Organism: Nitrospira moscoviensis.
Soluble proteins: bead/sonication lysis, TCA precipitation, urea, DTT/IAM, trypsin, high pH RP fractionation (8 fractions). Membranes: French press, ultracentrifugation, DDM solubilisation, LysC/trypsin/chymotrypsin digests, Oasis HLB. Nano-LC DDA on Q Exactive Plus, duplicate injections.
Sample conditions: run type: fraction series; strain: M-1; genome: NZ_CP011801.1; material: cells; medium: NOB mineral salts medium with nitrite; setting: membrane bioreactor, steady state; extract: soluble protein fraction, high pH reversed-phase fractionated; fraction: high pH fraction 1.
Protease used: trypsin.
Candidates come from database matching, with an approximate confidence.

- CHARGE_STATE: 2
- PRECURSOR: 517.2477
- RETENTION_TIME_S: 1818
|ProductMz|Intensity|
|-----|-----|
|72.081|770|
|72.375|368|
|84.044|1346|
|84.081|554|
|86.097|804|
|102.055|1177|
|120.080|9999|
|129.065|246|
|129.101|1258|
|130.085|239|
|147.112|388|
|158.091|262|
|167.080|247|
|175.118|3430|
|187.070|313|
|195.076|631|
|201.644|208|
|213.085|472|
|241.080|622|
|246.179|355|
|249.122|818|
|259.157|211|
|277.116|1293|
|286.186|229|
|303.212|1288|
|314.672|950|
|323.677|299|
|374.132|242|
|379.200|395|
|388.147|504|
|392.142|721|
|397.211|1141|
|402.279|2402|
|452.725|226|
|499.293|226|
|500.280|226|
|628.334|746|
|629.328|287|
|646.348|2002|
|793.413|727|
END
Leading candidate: [-17.0265]-QEFEDVKR
How sure: 0.99
Runners-up: nothing close
PTMs: cyclisation to pyroglutamate on the N-terminus | Formula: C45H68N12O16 | Monoisotopic mass: 1032.4876 Da | Explained intensity: 85% | Cleavages seen: 6 of 7 | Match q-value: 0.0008 | Source protein: Uncharacterized protein (NITMOv2_0954, A0A0K2G8V4) | Residues: 111-118 | Organism: Nitrospira moscoviensis | Measured neutral mass: 1032.481 Da
Interpreted peaks:
72.081 → imm V
84.044 → a1
84.081 → imm K-NH3
102.055 → imm E
120.080 → imm F
158.091 → y1-NH3
175.118 → y1
213.085 → a2
241.080 → b2
249.122 → internal EF-CO
259.157 → y4(2+)
277.116 → internal EF
286.186 → y2-NH3
303.212 → y2
314.672 → y5-H2O(2+)
323.677 → y5(2+)
374.132 → internal FED-H2O
388.147 → b3
392.142 → internal FED
397.211 → y6(2+)
402.279 → y3
452.725 → y7-H2O(2+)
499.293 → y4-H2O
500.280 → y4-NH3
628.334 → y5-H2O
646.348 → y5
793.413 → y6